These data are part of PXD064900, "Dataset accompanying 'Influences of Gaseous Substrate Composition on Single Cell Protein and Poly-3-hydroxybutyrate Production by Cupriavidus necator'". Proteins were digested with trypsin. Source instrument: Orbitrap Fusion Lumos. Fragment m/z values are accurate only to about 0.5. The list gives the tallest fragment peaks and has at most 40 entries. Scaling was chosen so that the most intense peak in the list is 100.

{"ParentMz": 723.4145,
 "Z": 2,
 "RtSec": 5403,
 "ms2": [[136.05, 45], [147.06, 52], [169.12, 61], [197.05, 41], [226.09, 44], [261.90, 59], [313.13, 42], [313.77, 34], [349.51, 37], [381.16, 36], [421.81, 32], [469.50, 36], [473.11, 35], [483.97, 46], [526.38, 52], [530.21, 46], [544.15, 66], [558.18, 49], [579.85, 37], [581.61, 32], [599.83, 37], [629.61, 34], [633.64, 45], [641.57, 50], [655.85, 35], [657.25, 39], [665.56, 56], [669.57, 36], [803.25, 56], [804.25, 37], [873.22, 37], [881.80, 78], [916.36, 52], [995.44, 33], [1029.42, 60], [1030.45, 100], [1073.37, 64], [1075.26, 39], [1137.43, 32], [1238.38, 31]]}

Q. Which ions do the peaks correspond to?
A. 803.25 y7; 916.36 y8 +L; 1029.42 y9 +L; 530.21 b5; 873.22 b8 +LTE; 1073.37 b10 +AE; 147.06 y1 or a2; 804.25 y7 isotope

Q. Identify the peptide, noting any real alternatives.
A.
1) SSNKLLTEAEILK 99%

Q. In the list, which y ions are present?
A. y7, y8 and y9.